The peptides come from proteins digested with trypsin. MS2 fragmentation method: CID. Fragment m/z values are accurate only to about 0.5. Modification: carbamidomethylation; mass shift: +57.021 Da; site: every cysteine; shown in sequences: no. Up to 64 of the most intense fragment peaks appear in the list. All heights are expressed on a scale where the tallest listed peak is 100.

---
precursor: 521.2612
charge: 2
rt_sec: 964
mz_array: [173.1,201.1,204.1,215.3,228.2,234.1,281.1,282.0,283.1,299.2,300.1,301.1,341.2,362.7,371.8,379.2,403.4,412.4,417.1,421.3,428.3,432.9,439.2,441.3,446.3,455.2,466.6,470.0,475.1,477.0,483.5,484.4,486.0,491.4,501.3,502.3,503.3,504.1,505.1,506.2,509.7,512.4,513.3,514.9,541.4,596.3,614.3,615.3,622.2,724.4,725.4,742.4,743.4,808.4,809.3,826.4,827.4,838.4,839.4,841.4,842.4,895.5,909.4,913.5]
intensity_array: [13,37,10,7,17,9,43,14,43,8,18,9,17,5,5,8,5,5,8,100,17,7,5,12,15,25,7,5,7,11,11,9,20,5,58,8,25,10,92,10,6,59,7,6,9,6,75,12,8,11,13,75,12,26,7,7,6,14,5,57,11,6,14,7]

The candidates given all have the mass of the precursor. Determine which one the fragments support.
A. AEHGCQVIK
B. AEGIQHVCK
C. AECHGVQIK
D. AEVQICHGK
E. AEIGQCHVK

Option D, AEVQICHGK. The matched b and y ions number 5 for A, 5 for B, 6 for C, 15 for D and 5 for E.

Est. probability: 99%
Ions assigned: a2 = 173.1, b2 = 201.1, y2 = 204.1, b3 = 300.1, y3 = 341.2, y6^2 = 371.8, y7^2 = 421.3, b4 = 428.3, y8^2 = 486.0, y4 = 501.3, y4 M+1 = 502.3, parent-18^2 = 512.4, b5 = 541.4, y5-18 = 596.3, y5 = 614.3, y5 M+1 = 615.3, y6-17 = 725.4, y6 = 742.4, y6 M+1 = 743.4, b7 = 838.4, b7 M+1 = 839.4, y7 = 841.4, y7 M+1 = 842.4, b8 = 895.5